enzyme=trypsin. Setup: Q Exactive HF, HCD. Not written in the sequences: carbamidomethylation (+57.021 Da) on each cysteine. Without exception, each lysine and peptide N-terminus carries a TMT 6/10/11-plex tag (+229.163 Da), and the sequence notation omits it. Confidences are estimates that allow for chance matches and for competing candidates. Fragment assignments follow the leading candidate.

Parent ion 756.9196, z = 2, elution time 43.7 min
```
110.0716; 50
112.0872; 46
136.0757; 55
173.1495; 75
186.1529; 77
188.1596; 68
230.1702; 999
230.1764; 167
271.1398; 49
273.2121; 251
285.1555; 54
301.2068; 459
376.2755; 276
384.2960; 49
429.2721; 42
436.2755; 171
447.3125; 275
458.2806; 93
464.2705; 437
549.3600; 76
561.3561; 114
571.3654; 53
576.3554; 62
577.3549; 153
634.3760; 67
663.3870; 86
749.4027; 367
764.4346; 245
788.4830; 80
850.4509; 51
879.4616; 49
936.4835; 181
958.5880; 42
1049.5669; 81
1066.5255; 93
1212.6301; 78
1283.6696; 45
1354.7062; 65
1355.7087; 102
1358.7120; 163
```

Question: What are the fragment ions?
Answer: 376.2755 [y1 +K], 447.3125 [y2 +A], 576.3554 [y3 +E], 663.3870 [y4 +S], 764.4346 [y5 +T], 879.4616 [y6 +D], 936.4835 [y7 +G], 1049.5669 [y8 +L], 1212.6301 [y9 +Y], 301.2068 [b1 +A], 464.2705 [b2 +Y], 577.3549 [b3 +L], 634.3760 [b4 +G], 749.4027 [b5 +D], 850.4509 [b6 +T], 1066.5255 [b8 +SE], 273.2121 [a1], 436.2755 [a2], 549.3600 [a3], 136.0757 [Y immonium], 230.1702 [tag ion]

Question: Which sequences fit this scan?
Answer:
* AYLGDTSEAK (0.99)

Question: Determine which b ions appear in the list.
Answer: b1, b2, b3, b4, b5, b6 and b8.

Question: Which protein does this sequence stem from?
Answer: GRB10-interacting GYF protein 2 (GIGYF2, Q6Y7W6), residues 1176 to 1185.